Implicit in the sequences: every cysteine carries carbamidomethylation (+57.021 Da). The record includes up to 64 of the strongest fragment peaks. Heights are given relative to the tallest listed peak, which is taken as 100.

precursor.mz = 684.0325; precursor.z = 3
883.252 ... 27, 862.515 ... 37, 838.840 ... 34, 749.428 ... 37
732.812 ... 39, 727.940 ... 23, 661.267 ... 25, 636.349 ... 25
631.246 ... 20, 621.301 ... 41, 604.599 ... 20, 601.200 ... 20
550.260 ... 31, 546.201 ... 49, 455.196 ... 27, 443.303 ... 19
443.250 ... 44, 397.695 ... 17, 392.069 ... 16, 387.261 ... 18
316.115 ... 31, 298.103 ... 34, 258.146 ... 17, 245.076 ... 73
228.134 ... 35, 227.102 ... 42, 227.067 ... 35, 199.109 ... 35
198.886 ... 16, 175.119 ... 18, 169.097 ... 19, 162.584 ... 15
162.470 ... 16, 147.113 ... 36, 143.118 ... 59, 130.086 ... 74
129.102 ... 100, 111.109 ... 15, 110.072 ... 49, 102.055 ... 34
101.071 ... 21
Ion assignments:
| m/z | ion |
|---|---|
| 147.113 | y1 +K |
| 550.260 | y5 |
| 621.301 | y6 +A |
| 636.349 | b7 |
| 749.428 | b8 +I |
| 862.515 | b9 +I |
| 129.102 | y1-H2O |
| 130.086 | y1-NH3 |
| 101.071 | a2 |
| 102.055 | Imm-E |
| 110.072 | Imm-H |
Rank 1: AGTIVHGIIPEGGNLATCAAK
ID confidence: good
Chemical formula: C88H148N26O28S | Calculated monoisotopic mass: 2049.0677 Da | Share of listed intensity explained: 36% | Backbone bonds with an ion: 6 of 20 | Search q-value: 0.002 | Protein: Alpha-D-phosphohexomutase alpha/beta/alpha domain-containing protein (HMPREF9195_00290, A0AA87TH41) | Order not shown by the fragments: A1-G7, P10-L15, T17-A20

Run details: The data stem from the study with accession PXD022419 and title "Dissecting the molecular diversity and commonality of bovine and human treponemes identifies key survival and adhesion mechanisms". Sample details: material: cell pellet. The sample was digested using trypsin. Instrument | Q Exactive.